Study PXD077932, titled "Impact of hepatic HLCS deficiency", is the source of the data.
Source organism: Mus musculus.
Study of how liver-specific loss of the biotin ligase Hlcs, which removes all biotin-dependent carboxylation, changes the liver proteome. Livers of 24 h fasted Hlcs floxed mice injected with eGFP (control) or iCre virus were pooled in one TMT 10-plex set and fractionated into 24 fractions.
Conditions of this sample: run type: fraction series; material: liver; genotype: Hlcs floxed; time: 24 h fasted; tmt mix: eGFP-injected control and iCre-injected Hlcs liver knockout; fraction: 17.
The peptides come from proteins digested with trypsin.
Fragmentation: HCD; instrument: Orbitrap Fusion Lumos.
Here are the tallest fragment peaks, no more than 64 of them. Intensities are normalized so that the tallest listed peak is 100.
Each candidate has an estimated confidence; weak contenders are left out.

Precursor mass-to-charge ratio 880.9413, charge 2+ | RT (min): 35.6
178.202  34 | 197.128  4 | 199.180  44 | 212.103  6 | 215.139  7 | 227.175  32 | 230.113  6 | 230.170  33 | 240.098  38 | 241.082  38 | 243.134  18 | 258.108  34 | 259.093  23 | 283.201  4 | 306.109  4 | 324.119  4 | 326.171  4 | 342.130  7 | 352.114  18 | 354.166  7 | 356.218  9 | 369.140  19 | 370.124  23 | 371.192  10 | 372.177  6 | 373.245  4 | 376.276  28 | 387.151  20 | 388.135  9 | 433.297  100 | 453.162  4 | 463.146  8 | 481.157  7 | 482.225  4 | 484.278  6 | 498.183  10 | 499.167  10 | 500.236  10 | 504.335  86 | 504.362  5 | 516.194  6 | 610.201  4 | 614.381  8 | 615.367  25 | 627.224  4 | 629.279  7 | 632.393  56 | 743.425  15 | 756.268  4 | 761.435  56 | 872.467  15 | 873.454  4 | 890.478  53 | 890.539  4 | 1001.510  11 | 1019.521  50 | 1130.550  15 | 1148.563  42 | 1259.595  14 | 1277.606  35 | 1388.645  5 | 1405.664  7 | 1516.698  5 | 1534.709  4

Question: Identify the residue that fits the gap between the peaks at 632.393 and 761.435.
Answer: Subtraction gives 129.042, which matches the residue mass of glutamate (E) (129.043).

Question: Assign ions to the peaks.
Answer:
y1 +K(+229.16) 376.276
y2 +G 433.297
y3 +A 504.335
y4 +Q 632.393
y5 +E 761.435
y6 +E 890.478
y7 +E 1019.521
y8 +E 1148.563
y9 +E 1277.606
y10 +Q 1405.664
y11 +E 1534.709
b2 +IL 227.175
b3 +E 356.218
b4 +Q 484.278
y4-H2O 614.381
y4-NH3 615.367
y5-H2O 743.425
y6-H2O 872.467
y6-NH3 873.454
y7-H2O 1001.510
y8-H2O 1130.550
y9-H2O 1259.595
y10-NH3 1388.645
y11-H2O 1516.698
a2 199.180
internal LE-CO 215.139
internal EQ-CO 230.113
internal EQ-H2O 240.098
internal EE-H2O 241.082
internal LE 243.134
internal EQ 258.108
internal EE 259.093
internal EQE-H2O 369.140
internal EEE-H2O 370.124
internal LEQ 371.192
internal EQE 387.151
internal EEE 388.135
internal LEQE 500.236
internal EQEE 516.194
whole tag 230.170

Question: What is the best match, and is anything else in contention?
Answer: ILEQEEEEEQAGK(+229.16), very high

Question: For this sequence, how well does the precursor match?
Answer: Since the calculated m/z is 880.9412, the error works out to +0.1 ppm.

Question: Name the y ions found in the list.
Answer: y1, y2, y3, y4, y5, y6, y7, y8, y9, y10 and y11.